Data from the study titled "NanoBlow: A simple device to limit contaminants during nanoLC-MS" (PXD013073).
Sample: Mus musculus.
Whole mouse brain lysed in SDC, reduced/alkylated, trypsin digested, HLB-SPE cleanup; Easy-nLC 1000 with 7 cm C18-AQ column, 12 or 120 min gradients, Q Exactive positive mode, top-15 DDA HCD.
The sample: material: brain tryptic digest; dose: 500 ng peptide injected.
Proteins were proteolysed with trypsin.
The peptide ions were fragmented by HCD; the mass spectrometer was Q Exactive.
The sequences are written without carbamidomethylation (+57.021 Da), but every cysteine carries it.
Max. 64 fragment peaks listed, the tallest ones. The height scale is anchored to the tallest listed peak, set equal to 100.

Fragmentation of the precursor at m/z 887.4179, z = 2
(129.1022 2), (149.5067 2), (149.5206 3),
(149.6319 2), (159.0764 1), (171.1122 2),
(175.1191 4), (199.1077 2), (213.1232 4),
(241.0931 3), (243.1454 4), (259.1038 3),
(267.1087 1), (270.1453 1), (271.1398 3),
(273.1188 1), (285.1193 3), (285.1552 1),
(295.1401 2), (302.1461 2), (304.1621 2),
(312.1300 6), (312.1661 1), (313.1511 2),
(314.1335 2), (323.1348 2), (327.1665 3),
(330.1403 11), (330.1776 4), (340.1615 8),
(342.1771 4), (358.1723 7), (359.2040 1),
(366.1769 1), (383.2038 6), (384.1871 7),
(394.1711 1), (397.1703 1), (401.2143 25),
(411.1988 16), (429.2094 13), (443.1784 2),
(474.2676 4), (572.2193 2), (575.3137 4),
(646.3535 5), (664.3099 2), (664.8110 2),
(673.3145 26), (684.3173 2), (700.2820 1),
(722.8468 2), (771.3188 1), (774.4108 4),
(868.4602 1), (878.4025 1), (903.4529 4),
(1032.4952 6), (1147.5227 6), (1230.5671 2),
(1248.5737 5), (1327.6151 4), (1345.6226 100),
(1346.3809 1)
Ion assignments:
  1345.6226 y12
  673.3145 y12(2+)
  401.2143 a6
  411.1988 b6-H2O
  429.2094 b6
  330.1403 b5
  358.1723 internal QATG
  1147.5227 y10
  1032.4952 y9
  312.1300 b5-H2O
  1248.5737 y11
  646.3535 y6
  774.4108 y7
  903.4529 y8
  474.2676 y4
  575.3137 y5
  175.1191 y1
  1327.6151 y12-H2O
  271.1398 internal GGGV
  259.1038 internal SGGG
  302.1461 a5
  664.8110 y12-H2O(2+) iso1
  199.1077 internal PT
  664.3099 y12-H2O(2+)
  722.8468 y13(2+)
  572.2193 internal PTDEE
  1230.5671 y11-H2O
  171.1122 internal GL
  314.1335 internal PTD
  443.1784 internal PTDE
  304.1621 y2
  700.2820 internal PTDEEQ
  159.0764 b2
  273.1188 b4
  878.4025 precursor-H2O(2+)
Proposed peptide: ASGGGVPTDEEQATGLER
Est. probability: 99%
Modifications: none; Theoretical neutral mass: 1772.8177 Da; Intensity explained: 79%; Bond coverage: 14 of 17; Neutral mass: 1772.821 Da; Termini: one end was not made by the enzyme; Stretches of unproven order: A1-S2, G15-L16